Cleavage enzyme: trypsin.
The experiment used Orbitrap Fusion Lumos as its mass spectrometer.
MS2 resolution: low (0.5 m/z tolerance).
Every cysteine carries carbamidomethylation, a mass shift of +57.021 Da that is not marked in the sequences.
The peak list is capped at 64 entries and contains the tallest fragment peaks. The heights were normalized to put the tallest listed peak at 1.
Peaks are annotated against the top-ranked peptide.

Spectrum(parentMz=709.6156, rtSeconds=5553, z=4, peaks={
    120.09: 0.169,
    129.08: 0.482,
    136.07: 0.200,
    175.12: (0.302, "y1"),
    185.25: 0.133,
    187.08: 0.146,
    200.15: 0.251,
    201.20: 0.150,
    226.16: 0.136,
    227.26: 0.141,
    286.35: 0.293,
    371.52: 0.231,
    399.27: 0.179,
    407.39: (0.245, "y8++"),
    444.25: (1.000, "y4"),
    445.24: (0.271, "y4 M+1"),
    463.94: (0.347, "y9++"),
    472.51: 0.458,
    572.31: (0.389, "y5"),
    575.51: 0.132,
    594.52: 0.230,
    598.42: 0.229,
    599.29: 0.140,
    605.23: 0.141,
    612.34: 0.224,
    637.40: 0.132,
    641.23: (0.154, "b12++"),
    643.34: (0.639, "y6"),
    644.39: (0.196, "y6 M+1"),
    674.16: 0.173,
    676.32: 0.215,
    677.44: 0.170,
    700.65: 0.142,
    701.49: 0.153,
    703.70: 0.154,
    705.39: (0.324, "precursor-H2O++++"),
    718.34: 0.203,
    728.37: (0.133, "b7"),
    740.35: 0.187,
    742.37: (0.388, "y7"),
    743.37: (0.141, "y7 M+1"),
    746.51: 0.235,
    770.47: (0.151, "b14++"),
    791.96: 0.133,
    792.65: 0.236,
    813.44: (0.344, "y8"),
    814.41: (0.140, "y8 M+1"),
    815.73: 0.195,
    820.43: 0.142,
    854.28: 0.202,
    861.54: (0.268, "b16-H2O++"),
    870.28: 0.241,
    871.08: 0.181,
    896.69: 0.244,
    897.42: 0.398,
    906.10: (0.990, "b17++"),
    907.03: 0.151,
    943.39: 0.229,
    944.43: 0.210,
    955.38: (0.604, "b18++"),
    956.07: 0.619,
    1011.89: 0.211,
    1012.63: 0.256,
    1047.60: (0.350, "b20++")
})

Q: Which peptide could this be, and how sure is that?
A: GSMDAHEVNALREEVTAVLAVAKPGDR
Certainty: high

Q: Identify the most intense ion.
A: You are looking at y4 at m/z 444.25, which corresponds to the last 4 residues (PGDR), charge 1+.